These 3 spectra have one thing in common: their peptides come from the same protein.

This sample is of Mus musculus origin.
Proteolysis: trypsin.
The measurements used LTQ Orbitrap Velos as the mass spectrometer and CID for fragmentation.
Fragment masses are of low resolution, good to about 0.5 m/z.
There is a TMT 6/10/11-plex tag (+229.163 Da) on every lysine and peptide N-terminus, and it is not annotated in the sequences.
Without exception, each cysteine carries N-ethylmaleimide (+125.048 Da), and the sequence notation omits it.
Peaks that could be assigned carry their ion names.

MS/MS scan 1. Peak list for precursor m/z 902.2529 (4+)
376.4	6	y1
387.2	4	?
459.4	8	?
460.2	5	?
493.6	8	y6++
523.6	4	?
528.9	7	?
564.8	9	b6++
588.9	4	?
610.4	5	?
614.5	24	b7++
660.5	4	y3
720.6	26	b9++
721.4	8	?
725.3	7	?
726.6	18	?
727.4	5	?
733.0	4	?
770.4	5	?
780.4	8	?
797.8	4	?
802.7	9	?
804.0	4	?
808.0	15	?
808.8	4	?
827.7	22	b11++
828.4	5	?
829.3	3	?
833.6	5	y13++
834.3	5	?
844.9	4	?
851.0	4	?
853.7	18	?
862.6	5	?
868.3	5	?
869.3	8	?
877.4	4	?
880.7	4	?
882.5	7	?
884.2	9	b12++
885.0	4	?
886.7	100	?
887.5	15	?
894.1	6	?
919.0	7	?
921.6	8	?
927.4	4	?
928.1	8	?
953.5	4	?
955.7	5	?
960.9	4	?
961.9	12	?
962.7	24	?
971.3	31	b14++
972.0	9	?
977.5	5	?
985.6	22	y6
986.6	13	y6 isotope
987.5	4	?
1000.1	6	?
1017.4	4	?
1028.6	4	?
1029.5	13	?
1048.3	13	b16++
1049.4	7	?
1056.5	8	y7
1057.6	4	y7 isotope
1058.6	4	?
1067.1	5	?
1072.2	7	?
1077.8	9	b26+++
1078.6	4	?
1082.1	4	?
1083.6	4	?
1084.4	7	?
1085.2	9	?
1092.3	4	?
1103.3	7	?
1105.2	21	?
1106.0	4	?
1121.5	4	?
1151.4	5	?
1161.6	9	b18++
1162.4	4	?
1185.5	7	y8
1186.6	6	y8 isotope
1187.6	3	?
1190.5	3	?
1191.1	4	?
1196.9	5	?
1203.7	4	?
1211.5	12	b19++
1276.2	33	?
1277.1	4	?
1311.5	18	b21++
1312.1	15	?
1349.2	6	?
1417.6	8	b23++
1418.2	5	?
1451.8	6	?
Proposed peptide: LEGEIKVPDVDISSPGINVEAPDIHM(+15.99)K - near certain, 99%

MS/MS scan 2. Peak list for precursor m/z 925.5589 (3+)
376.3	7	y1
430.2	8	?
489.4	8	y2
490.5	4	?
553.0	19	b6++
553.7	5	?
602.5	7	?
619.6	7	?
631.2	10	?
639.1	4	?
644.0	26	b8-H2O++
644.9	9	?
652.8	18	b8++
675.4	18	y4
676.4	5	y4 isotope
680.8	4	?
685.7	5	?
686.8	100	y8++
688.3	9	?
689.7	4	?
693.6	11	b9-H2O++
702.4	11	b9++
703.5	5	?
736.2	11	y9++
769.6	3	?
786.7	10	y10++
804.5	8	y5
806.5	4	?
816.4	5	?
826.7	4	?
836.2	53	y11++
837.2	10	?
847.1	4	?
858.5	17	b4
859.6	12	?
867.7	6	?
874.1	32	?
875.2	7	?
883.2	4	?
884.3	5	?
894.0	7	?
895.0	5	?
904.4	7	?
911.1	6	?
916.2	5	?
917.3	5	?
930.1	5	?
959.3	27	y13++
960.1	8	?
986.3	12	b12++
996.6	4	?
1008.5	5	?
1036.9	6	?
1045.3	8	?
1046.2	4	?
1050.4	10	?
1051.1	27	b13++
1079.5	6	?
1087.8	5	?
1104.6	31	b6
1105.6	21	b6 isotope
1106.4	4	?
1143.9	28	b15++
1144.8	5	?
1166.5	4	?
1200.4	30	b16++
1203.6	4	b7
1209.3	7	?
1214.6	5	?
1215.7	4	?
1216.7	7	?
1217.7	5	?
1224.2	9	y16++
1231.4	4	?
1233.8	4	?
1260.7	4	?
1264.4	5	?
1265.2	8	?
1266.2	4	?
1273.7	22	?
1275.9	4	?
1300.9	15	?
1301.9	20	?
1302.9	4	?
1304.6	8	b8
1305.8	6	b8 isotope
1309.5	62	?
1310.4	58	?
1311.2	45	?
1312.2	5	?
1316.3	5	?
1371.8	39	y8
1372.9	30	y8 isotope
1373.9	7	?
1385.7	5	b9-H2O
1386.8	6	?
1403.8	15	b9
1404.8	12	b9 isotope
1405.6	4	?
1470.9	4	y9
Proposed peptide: VKGDMDVTVPKLEGELK - near certain, 99%

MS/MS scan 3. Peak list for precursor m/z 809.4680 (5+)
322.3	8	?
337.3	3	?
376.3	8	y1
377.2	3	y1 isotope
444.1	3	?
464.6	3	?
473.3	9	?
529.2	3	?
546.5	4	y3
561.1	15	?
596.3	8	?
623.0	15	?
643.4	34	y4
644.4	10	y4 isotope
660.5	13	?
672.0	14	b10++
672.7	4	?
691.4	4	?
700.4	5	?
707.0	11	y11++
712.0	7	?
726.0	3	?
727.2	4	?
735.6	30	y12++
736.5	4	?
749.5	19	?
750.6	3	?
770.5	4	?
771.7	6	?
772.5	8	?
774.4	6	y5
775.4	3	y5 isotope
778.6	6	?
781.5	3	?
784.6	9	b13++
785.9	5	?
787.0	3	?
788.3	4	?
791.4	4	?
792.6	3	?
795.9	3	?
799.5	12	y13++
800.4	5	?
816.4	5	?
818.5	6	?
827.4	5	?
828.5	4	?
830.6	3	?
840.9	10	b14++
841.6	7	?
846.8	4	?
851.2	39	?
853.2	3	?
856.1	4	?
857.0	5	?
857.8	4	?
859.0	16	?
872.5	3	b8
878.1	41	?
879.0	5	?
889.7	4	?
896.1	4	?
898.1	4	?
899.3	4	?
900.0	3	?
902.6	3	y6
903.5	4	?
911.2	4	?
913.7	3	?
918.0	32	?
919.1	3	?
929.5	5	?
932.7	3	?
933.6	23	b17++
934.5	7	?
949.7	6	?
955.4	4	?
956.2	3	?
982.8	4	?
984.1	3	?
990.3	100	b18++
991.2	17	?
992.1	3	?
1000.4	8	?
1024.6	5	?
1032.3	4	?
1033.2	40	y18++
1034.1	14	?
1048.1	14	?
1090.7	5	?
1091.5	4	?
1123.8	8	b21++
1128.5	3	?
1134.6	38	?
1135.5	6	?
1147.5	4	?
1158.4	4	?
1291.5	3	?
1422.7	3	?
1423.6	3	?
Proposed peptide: GSLGAAGELKGPAIGGALPGISIQGPEGNLQMPGIK - near certain, 99%

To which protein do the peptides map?
AHNAK nucleoprotein (Ahnak, E9Q616).